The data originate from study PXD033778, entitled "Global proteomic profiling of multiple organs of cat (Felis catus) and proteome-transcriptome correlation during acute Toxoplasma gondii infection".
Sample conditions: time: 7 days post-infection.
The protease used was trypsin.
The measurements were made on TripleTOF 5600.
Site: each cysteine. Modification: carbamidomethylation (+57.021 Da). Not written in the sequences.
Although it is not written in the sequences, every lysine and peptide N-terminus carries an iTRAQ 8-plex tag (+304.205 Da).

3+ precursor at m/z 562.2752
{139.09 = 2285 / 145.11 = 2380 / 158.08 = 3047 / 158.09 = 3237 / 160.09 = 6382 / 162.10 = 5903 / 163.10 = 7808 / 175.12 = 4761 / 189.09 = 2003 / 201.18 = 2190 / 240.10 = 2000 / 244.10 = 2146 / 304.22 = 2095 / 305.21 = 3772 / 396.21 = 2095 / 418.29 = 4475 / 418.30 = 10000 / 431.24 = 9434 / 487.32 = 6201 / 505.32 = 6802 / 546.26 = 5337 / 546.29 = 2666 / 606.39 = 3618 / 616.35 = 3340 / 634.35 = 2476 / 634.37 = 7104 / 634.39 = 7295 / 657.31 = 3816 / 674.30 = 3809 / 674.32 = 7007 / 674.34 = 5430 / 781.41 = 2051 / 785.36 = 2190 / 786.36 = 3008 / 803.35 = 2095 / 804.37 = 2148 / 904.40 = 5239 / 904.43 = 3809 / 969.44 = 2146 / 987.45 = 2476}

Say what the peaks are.
175.12 is y1 +R, 431.24 is y3 +QQ, 546.26 is y4 +D, 674.32 is y5 +Q, 803.35 is y6 +E, 904.40 is y7 +T, 418.30 is b1 +L, 505.32 is b2 +S, 634.37 is b3 +E, 781.41 is b4 +M(ox), 657.31 is y5-NH3, 785.36 is y6-H2O, 987.45 is y8-CH4SO, 487.32 is b2-H2O, 616.35 is b3-H2O, 606.39 is a3, 305.21 is whole tag

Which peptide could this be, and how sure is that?
LSEM(ox)TEQDQQR
ID confidence: 99%

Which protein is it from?
Creatine kinase S-type, mitochondrial (CKMT2, A0ABI7Z3B1), residues 210 to 220.